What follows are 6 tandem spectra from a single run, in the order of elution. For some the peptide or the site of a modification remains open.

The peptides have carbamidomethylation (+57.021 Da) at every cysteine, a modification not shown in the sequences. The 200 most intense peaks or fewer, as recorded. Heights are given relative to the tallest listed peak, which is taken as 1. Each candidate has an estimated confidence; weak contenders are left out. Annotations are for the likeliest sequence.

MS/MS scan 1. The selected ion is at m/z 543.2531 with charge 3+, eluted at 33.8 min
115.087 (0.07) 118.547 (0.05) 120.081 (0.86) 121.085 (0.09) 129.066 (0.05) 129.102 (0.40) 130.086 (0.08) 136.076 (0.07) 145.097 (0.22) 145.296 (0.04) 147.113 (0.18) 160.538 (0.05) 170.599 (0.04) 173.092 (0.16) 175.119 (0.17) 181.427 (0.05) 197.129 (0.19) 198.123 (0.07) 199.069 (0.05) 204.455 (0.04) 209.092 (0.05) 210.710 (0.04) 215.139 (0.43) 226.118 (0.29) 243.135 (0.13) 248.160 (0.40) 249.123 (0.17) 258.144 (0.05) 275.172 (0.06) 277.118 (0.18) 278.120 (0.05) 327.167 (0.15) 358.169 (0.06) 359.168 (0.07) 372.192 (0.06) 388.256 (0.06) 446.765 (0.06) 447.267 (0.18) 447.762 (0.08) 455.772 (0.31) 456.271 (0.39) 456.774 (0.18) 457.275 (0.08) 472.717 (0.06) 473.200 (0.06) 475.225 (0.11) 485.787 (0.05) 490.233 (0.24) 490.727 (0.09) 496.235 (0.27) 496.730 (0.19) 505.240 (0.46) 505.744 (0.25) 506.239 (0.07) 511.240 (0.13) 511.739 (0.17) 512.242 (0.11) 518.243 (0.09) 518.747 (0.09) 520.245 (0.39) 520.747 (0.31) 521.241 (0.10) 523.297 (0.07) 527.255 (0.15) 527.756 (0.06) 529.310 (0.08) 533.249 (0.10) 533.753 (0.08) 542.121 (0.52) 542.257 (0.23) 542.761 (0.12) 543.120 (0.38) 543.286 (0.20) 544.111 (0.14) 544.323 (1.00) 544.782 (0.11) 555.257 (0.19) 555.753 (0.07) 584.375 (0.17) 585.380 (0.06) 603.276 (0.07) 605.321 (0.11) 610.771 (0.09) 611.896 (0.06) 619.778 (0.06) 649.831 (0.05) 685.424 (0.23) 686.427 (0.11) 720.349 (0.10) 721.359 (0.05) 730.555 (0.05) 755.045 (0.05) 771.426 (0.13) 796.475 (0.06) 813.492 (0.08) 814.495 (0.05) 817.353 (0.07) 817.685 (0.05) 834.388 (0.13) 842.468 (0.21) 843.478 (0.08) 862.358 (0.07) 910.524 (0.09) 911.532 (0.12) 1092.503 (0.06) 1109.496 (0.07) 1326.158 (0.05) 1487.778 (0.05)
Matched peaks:
120.081 → imm(F)
121.085 → imm(F) isotope
129.102 → y1-H2O
130.086 → y1-NH3
147.113 → y1
173.092 → y3-H2O 2+
215.139 → a2
243.135 → b2
248.160 → y2
358.169 → int(N[Deamidated]NK)
372.192 → b3-H2O
473.200 → int(N[Deamidated]NKD)
511.739 → y9 2+
512.242 → y9 2+ isotope
555.257 → y10 2+
555.753 → y10 2+ isotope
605.321 → y5
610.771 → y11-H2O 2+
619.778 → y11 2+
720.349 → y6
817.353 → y7-NH3
834.388 → y7
1109.496 → y10
Sequence: ELFESSTNN[Deamidated]NKDTK (probable)

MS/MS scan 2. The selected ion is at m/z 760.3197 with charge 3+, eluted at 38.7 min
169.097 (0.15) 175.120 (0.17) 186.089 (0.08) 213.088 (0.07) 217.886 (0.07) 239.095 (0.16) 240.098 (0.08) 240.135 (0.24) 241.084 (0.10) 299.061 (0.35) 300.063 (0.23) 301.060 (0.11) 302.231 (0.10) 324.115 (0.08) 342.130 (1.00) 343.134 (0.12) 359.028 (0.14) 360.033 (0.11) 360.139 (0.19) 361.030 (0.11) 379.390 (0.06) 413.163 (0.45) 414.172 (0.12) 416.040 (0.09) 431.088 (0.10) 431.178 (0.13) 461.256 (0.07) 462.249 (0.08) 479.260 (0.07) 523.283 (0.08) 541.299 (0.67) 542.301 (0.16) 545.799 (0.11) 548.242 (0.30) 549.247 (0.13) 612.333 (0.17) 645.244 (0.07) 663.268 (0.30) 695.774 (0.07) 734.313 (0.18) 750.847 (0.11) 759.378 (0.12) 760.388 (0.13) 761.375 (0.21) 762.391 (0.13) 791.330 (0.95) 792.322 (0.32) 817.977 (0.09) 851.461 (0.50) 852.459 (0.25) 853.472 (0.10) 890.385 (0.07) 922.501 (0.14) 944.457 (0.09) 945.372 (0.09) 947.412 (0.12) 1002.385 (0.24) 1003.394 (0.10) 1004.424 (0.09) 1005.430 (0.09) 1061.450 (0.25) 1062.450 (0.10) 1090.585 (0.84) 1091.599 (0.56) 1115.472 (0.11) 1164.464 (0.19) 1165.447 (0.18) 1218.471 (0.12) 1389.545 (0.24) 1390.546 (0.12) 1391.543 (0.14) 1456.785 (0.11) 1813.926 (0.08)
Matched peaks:
175.120 → y1
548.242 → y6
549.247 → y6 isotope
645.244 → y7-H2O
663.268 → y7
734.313 → y8
791.330 → y9
890.385 → y10
945.372 → b8
947.412 → y11
1004.424 → y12
1005.430 → y12 isotope
1061.450 → y13
1062.450 → y13 isotope
1218.471 → b10
1389.545 → b13
1390.546 → b13 isotope
1391.543 → b13 2nd isotope
Sequence: REPASCEDLCGGGVGADGGGSDR (probable)

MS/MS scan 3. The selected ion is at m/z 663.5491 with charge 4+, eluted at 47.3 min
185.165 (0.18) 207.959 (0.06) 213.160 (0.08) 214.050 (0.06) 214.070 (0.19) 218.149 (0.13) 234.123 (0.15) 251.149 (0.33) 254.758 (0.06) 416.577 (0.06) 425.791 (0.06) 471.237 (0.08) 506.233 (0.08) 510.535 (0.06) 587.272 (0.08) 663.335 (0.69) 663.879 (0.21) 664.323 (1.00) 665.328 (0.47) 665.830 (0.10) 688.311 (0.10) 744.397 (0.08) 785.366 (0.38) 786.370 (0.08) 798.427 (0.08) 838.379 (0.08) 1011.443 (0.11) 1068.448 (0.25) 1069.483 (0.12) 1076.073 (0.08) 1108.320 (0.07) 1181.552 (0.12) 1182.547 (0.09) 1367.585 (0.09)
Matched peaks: -
Sequence: none found

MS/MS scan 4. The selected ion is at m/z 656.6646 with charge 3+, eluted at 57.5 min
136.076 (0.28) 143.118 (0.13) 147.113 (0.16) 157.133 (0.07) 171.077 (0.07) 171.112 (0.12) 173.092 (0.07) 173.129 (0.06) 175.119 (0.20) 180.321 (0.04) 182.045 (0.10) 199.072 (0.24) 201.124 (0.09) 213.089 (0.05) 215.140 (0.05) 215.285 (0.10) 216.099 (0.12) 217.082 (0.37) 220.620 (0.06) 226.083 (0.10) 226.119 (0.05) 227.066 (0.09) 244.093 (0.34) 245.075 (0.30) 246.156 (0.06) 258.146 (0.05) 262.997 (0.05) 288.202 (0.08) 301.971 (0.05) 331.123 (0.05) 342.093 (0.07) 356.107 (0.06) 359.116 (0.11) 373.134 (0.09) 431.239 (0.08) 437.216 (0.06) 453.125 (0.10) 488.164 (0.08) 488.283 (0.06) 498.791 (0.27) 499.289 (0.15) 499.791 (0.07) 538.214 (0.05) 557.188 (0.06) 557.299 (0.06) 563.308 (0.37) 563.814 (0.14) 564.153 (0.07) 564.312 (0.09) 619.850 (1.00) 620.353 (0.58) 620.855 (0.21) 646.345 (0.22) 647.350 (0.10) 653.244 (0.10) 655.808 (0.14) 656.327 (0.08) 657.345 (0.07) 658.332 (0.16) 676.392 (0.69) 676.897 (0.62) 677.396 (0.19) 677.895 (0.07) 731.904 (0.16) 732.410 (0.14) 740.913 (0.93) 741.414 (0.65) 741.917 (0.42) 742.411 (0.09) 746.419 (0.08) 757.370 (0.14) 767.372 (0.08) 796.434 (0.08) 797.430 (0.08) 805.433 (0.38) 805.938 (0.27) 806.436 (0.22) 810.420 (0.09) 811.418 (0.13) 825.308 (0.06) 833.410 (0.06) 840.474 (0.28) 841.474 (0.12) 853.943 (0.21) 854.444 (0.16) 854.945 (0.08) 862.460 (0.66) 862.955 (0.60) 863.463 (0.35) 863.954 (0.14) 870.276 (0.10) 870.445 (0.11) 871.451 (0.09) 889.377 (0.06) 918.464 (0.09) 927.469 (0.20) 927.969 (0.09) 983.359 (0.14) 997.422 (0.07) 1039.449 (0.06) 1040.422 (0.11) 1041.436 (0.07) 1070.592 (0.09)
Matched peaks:
175.119 → y1
216.099 → int(EN-CO)
217.082 → a2
226.083 → int(EN-H2O)
227.066 → b2-H2O
244.093 → int(EN)
245.075 → b2
246.156 → y2
331.123 → a3
342.093 → b3-NH3
359.116 → b3
373.134 → int(ENE)
431.239 → y4
488.164 → b4
498.791 → y9 2+
499.289 → y9 2+ isotope
499.791 → y9 2+ 2nd isotope
563.308 → y10 2+
563.814 → y10 2+ isotope
564.312 → y10 2+ 2nd isotope
619.850 → y11 2+
620.353 → y11 2+ isotope
620.855 → y11 2+ 2nd isotope
676.392 → y12 2+
676.897 → y12 2+ isotope
677.396 → y12 2+ 2nd isotope
677.895 → y12 2+ 3rd isotope
731.904 → y13-H2O 2+
732.410 → y13-H2O 2+ isotope
740.913 → y13 2+
741.414 → y13 2+ isotope
741.917 → y13 2+ 2nd isotope
796.434 → y14-H2O 2+
805.433 → y14 2+
805.938 → y14 2+ isotope
806.436 → y14 2+ 2nd isotope
840.474 → y8
841.474 → y8 isotope
853.943 → y15-NH3 2+
854.444 → y15-NH3 2+ isotope
854.945 → y15-NH3 2+ 2nd isotope
862.460 → y15 2+
862.955 → y15 2+ isotope
863.463 → y15 2+ 2nd isotope
918.464 → y16-NH3 2+
Sequence: N[Deamidated]ENEEILERPAQLANAR (possible); NEN[Deamidated]EEILERPAQLANAR (unlikely)

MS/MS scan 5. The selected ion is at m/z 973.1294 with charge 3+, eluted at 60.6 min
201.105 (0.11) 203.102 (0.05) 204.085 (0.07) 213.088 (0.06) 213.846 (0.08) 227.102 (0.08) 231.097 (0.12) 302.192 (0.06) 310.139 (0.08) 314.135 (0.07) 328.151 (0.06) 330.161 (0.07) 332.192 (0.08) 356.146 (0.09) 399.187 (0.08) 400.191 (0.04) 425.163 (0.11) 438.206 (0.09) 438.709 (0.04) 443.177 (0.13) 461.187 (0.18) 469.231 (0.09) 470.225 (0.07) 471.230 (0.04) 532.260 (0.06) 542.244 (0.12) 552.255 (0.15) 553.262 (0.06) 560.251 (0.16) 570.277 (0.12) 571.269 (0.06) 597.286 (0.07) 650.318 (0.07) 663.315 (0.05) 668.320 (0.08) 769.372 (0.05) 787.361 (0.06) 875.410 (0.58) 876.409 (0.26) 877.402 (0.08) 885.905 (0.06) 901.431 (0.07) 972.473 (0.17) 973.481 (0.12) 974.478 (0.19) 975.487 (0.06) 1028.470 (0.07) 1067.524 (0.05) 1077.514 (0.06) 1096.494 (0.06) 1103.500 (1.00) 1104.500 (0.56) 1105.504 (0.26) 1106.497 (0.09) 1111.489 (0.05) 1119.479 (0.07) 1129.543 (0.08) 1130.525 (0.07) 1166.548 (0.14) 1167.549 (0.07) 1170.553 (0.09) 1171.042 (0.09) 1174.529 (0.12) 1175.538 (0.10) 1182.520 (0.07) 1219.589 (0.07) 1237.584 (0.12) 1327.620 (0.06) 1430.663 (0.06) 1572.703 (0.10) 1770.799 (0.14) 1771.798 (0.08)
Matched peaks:
203.102 → a2
213.088 → b2-H2O
227.102 → int(PE)
231.097 → b2
310.139 → int(PTE-H2O)
314.135 → b3-H2O
328.151 → int(PTE)
332.192 → y4
399.187 → int(PTEA)
400.191 → int(PTEA) isotope
438.206 → y9 2+
438.709 → y9 2+ isotope
443.177 → b4-H2O
461.187 → b4
470.225 → int(PTEAA)
471.230 → int(PTEAA) isotope
532.260 → a5
542.244 → b5-H2O
552.255 → y11 2+
560.251 → b5
597.286 → int(PTPTEA)
875.410 → y9
876.409 → y9 isotope
877.402 → y18-NH3 2+
885.905 → y18 2+
1103.500 → y11
1104.500 → y11 isotope
1105.504 → y11 2nd isotope
1174.529 → y12
1175.538 → y12 isotope
1219.589 → y24-NH3 2+
1572.703 → y16
1770.799 → y18
1771.798 → y18 isotope
Sequence: ETTEVP[Oxidation]EELTPTPTEAAPMPETSEGAGK as its M+2 isotope (possible); ETTEVPEELTPTP[Oxidation]TEAAPMPETSEGAGK as its M+2 isotope (unlikely); ETTEVPEELTP[Oxidation]TPTEAAPMPETSEGAGK as its M+2 isotope (unlikely)

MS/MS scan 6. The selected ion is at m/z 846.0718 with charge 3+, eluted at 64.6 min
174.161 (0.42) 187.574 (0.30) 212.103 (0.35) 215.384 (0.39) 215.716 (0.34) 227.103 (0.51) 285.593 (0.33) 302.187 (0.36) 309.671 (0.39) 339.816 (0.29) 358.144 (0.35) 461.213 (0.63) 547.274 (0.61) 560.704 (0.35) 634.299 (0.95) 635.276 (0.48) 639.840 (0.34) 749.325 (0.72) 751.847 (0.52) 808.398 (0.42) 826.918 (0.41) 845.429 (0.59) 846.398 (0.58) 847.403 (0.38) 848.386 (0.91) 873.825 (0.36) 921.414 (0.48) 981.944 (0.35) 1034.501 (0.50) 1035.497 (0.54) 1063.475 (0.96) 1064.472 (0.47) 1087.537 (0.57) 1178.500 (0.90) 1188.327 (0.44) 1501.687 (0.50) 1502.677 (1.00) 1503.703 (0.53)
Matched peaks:
212.103 → int(PN)
227.103 → int(PE)
358.144 → b3
461.213 → b8 2+
547.274 → y5
634.299 → y6
749.325 → y7
751.847 → y14 2+
808.398 → y15 2+
848.386 → y8
921.414 → b8
1034.501 → b9
1035.497 → b19-NH3 2+
1063.475 → y10
1064.472 → y10 isotope
1178.500 → y11
1502.677 → y14
Sequence: MPEANQLHLPNLN[Deamidated]SQVDSPSSEK (probable)

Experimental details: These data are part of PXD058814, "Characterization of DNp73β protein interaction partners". The biological source of the sample is Homo sapiens. The study characterises the protein interaction partners of the p73 isoform DNp73beta. Saos-2 osteosarcoma cells were transduced with adenoviral vectors expressing DNp73beta, and co-immunoprecipitates were analysed by LC-MS/MS against control pull-downs, in two separate measurement batches. Sample details: strain: Saos-2; material: cells; extract: co-immunoprecipitate. The digesting enzyme was trypsin. MS/MS on Q Exactive HF, fragmentation by HCD.